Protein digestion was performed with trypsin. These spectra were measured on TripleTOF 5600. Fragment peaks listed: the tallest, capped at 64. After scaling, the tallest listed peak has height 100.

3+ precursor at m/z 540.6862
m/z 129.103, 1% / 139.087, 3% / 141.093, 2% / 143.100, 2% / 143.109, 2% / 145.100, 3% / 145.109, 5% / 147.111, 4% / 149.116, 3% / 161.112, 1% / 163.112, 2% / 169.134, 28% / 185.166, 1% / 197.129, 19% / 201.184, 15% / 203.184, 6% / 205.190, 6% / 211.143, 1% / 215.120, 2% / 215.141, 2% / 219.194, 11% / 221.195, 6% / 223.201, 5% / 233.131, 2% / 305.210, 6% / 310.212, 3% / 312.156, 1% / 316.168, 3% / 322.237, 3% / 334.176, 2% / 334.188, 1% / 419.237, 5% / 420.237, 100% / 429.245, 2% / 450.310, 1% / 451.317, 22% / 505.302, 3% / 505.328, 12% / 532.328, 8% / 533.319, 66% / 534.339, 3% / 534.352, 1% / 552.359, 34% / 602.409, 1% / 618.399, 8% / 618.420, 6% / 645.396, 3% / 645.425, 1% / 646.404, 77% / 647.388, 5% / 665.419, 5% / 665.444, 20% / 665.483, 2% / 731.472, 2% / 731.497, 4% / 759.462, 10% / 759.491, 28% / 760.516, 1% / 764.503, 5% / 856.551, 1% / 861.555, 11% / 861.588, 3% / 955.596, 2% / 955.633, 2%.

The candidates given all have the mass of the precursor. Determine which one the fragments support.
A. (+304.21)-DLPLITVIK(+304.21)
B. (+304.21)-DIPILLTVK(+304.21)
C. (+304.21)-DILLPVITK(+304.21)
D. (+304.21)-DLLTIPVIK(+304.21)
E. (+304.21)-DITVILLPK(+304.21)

Option C.

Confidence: almost certain
Annotated peaks: internal PV-CO (169.134), internal PV (197.129), internal LP (211.143), intact tag (305.210), internal LPV (310.212), b1 (420.237), y1 (451.317), a2 (505.328), b2 (533.319), y2-H2O (534.352), y2 (552.359), a3 (618.420), b3 (646.404), y3 (665.444), a4 (731.497), b4 (759.491), y4 (764.503), b5 (856.551), y5 (861.588), b6 (955.596)